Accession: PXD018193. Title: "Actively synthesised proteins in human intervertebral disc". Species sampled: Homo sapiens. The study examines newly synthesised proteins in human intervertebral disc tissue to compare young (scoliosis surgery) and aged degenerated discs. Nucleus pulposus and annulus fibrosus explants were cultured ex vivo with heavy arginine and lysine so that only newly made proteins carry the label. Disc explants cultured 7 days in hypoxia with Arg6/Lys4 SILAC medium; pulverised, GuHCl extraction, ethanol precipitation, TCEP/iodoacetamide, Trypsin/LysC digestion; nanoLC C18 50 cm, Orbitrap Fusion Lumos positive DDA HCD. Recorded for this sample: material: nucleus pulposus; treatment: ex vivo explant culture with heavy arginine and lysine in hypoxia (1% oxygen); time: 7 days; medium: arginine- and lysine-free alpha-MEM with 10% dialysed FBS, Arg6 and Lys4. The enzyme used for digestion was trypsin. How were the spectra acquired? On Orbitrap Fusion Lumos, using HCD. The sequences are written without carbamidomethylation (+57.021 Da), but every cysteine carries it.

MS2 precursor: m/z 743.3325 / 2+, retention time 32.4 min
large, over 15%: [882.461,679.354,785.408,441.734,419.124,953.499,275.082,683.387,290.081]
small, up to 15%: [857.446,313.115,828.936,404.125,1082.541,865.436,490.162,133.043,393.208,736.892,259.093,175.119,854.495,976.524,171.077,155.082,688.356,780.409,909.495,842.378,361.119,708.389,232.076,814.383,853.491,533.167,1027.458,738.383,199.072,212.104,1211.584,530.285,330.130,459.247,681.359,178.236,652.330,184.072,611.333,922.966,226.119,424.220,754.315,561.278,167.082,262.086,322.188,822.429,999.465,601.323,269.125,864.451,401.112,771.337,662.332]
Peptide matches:
1. [Carbamyl]-ACEEAPPSAAHFR (confidence 90%)
PTMs: carbamylation on the N-terminus
Molecular formula: C62H92N20O21S
Monoisotopic mass: 1484.6467 Da
Explained intensity: 56%
Protein's organism: Homo sapiens
Observed mass: 1484.650 Da
Residues the ladder does not order: A1-C2
Peak identities:
mz,ion
882.46,y8
785.41,y7
441.73,y8(2+)
419.12,CEE internal
953.50,y9
275.08,b2
290.08,CE internal
404.13,b3
1082.54,y10
865.44,y8-NH3
490.16,CEEA internal
133.04,immonium C(cam)
393.21,y7(2+)
259.09,EE internal
175.12,y1
688.36,y6
533.17,b4
1211.58,y11
530.29,y4
330.13,EEA internal
459.25,y3
424.22,PPSAA internal
561.28,PPSAAH internal
262.09,CE-CO internal
322.19,y2
601.32,y5
864.45,y8-H2O
401.11,CEE-H2O internal